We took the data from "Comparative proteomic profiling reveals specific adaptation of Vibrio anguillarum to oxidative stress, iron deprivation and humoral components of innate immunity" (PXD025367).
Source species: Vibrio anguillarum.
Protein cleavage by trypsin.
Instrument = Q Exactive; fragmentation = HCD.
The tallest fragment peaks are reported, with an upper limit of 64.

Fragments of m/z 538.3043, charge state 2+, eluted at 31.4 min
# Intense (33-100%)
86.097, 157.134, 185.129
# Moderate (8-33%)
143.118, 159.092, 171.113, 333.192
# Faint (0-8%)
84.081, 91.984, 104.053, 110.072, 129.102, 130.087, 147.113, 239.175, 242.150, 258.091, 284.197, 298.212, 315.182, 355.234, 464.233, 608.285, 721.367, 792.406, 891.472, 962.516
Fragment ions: 147.113 is y1; 333.192 is y2; 464.233 is y3; 608.285 is y5; 721.367 is y6; 792.406 is y7; 891.472 is y8; 962.516 is y9; 185.129 is b2; 284.197 is b3; 355.234 is b4; 129.102 is y1-H2O; 130.087 is y1-NH3; 315.182 is y2-H2O; 157.134 is a2; 143.118 is int. AV-CO; 171.113 is int. AV; 242.150 is int. AVA; 84.081 is immonium K-NH3; 86.097 is immonium L/I; 104.053 is immonium M; 159.092 is immonium W
Candidate: IAVALGSMWK
Estimated confidence: almost certain, 99%
Molecular formula: C50H82N12O12S
Mass error: +4.1 ppm
Matched intensity: 95%
Bonds covered: 8 of 9
Observed mass: 1074.594 Da